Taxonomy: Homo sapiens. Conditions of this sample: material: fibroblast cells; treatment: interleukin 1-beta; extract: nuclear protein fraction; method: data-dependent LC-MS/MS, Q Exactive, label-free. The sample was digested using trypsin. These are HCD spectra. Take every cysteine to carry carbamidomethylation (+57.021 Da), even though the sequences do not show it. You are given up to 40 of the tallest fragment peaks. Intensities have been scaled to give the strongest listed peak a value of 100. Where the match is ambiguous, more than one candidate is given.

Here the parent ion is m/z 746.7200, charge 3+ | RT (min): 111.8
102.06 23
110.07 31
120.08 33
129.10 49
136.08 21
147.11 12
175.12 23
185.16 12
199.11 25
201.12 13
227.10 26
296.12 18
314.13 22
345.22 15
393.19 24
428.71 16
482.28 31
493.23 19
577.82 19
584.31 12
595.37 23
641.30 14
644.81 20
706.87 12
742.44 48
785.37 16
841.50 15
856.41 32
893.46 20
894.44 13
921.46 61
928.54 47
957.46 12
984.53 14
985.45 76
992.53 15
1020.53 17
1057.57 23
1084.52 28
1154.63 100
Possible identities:
- M[Oxidation]GQRPAAGAEVPESVFLHLGR - 99%
Modified residues: oxidation on M1
Monoisotopic mass: 2237.1375 Da
Error: +0.3 ppm
Bonds covered: 12 of 20
Protein match: Tumor necrosis factor alpha-induced protein 2 (TNFAIP2, Q03169)
Position in protein: 202-222
Protein's organism: Homo sapiens
Precursor neutral mass: 2237.138 Da
Assigned peaks:
175.12,y1
345.22,y3
482.28,y4
595.37,y5
742.44,y6
841.50,y7
928.54,y8
1057.57,y9
1154.63,y10
577.82,y10^2
785.37,b8
393.19,b8^2
856.41,b9
428.71,b9^2
985.45,b10
493.23,b10^2
1084.52,b11
921.46,b10-CH4SO
1020.53,b11-CH4SO
957.46,a10
199.11,internal PE-CO
227.10,internal PE
296.12,internal PES-H2O
314.13,internal PES
102.06,Imm-E
110.07,Imm-H
120.08,Imm-F